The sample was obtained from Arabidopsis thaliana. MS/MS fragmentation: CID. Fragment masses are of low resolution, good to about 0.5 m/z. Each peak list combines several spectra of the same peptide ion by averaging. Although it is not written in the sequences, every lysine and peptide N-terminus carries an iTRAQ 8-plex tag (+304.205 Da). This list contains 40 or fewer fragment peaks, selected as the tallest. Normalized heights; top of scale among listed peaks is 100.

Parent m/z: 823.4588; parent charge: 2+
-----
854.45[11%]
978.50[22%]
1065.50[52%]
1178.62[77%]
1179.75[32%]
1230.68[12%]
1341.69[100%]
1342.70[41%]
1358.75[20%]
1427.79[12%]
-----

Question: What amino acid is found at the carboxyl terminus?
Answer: The residue is arginine (R).

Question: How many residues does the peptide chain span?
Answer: The peptide is 11 residues long.

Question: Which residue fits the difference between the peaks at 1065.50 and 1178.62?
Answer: Gap: 113.12 | Match: leucine or isoleucine (L/I) | Residue mass: 113.08

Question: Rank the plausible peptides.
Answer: YLSSVLFDELR (prob. 99%)

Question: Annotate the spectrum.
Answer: {"1178.62": "y10", "1065.50": "y9", "1179.75": "y10 isotope", "978.50": "y8", "1358.75": "b9", "854.45": "b5"}

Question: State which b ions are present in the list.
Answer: b5 and b9.

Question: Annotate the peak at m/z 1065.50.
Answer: The peak at m/z 1065.50 is assigned to y9, which represents the last 9 residues (SSVLFDELR), charge 1+.

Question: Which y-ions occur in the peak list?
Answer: y8, y9 and y10.

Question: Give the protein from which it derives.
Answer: Bifunctional L-3-cyanoalanine synthase/cysteine synthase C1, mitochondrial (CYSC1, Q9S757), residues 346 to 356.